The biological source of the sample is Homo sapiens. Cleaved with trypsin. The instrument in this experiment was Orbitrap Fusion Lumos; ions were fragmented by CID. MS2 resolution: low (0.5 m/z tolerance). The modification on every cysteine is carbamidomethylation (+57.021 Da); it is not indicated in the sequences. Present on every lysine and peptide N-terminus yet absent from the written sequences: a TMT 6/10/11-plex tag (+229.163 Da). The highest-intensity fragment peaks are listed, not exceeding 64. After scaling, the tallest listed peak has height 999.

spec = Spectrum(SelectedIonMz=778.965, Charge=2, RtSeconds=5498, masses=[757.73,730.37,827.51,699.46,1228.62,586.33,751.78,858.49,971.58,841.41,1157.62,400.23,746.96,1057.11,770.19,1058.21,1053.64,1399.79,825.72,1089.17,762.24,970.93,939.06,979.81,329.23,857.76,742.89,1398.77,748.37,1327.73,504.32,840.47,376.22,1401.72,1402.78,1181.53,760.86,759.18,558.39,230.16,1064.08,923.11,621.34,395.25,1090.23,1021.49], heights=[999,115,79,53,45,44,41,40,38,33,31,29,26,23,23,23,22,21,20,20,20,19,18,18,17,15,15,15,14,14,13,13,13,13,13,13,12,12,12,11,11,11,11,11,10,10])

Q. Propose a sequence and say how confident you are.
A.
* VAWIQPEQK [very strong]

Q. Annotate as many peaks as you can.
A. b2+ = 400.23, y2+ = 504.32, a3+ = 558.39, b3+ = 586.33, b4+ = 699.46, y4+ = 730.37, parent-H2O++ = 770.19, b5+ = 827.51, y5-NH3+ = 841.41, y5+ = 858.49, y6+ = 971.58, b7+ = 1053.64, y7+ = 1157.62, y8+ = 1228.62

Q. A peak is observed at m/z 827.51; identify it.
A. The ion observed at m/z 827.51 is b5+. It represents the first 5 residues (VAWIQ), charge 1+.